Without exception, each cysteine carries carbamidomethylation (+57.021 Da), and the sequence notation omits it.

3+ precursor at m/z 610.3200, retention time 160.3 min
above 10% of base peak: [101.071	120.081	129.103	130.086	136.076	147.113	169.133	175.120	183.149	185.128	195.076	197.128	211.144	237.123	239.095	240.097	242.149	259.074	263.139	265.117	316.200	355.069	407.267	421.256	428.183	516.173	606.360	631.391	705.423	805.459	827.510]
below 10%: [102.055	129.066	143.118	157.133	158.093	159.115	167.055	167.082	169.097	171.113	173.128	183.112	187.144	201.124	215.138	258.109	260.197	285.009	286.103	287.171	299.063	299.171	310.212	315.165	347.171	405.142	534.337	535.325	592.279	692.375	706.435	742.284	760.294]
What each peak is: y1 +R = 175.120 | y3 +VF = 421.256 | y4 +I = 534.337 | y5 +P = 631.391 | y5 2+ = 316.200 | y7 +PV = 827.510 | b2 +TY = 265.117 | b3 +Y = 428.183 | b7 = 760.294 | y1-NH3 = 158.093 | y13-NH3 2+ = 692.375 | b7-H2O = 742.284 | a2 = 237.123 | int(GL-CO) = 143.118 | int(PV-CO) = 169.133 | int(GL) = 171.113 | int(PI-CO) = 183.149 | int(PV) = 197.128 | int(PI) = 211.144 | int(LQ) = 242.149 | int(GLQ) = 299.171 | int(VPI) = 310.212 | int(SGGL) = 315.165 | int(PVPI) = 407.267 | imm(Q) = 101.071 | imm(F) = 120.081 | imm(Y) = 136.076
Call: TYYMSGGLQPVPIVFR isolated at M+1
Est. probability: 90%
Mods: none | Elemental formula: C86H130N20O22S | Theoretical neutral mass: 1826.9389 Da | Intensity explained: 59% | Taxon: Homo sapiens | Residues whose order the peaks leave open: T1-Y2, M4-G7, L8-Q9, P10-V11, V14-F15

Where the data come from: The sample derives from Homo sapiens. Digestion: trypsin. Which fragmentation method? HCD.